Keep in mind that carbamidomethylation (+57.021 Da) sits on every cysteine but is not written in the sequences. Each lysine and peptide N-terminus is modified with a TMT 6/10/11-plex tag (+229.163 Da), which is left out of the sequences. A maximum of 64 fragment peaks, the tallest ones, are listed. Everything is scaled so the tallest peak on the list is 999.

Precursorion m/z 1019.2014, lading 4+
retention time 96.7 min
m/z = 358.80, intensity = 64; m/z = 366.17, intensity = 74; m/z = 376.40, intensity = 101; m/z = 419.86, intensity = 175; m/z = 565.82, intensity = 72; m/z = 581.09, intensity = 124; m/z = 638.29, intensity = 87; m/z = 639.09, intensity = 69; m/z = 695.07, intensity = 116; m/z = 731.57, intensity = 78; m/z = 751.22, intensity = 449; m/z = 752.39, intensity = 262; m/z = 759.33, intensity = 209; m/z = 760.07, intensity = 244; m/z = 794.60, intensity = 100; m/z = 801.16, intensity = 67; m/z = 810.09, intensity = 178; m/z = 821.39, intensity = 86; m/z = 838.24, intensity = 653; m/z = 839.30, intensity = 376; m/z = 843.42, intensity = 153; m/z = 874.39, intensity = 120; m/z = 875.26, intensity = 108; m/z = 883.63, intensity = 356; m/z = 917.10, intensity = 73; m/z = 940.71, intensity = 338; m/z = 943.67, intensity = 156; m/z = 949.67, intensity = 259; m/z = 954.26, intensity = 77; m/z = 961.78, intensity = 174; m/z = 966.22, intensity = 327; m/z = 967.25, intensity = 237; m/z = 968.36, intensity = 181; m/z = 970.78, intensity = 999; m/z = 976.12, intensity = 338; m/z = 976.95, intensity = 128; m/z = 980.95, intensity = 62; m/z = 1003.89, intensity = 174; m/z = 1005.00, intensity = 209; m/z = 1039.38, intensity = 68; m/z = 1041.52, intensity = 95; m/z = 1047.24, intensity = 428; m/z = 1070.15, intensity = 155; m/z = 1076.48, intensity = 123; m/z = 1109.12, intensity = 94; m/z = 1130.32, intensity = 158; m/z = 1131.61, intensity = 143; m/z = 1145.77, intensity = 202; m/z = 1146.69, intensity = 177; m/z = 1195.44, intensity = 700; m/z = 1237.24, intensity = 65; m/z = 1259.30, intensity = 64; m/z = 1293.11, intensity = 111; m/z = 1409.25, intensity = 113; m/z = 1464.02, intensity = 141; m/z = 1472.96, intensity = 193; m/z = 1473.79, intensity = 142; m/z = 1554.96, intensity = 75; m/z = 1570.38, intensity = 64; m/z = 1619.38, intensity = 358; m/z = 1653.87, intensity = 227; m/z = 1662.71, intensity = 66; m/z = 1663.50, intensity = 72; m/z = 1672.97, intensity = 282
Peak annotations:
751.22 y7
376.40 y7^2
838.24 y8 +S
419.86 y8^2
1130.32 y10 +YE
565.82 y10^2
1259.30 y11 +E
843.42 y15^2
358.80 b2^2 +EK
1047.24 b5 +PSF
581.09 b6^2 +I
638.29 b7^2 +D
695.07 b8^2 +L
759.33 b9^2 +E
810.09 b10^2 +T
883.63 b11^2 +F
940.71 b12^2 +N
976.12 b13^2 +A
1195.44 b17^2
1472.96 b22^2
1662.71 b25^2 +YES
1039.38 b15-98^2
1145.77 b16^2 or y21-18^2
1464.02 b22-17^2 or b22-18^2
752.39 y7 iso1
839.30 y8 iso1
Sequence: EKPSFIDLETFNAGS(ph)DVGSDS(ph)EYESPFM(ox)GGAR
Reliability: about even, 45%
Lower-ranked matches: EKPSFIDLETFNAGS(ph)DVGS(ph)DSEYESPFM(ox)GGAR, about even, 40%; EKPSFIDLETFNAGSDVGS(ph)DS(ph)EYESPFM(ox)GGAR, less likely, 5%
Species: Homo sapiens

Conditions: Material from Homo sapiens was analysed. Sample conditions: strain: HEK293T; material: cells; extract: phosphopeptide enrichment (Fe-NTA); fraction: 6. Enzymatic digestion was performed using trypsin. Spectra were recorded on Orbitrap Fusion Lumos using CID fragmentation. Low-resolution MS/MS; allow 0.5 m/z on fragment masses.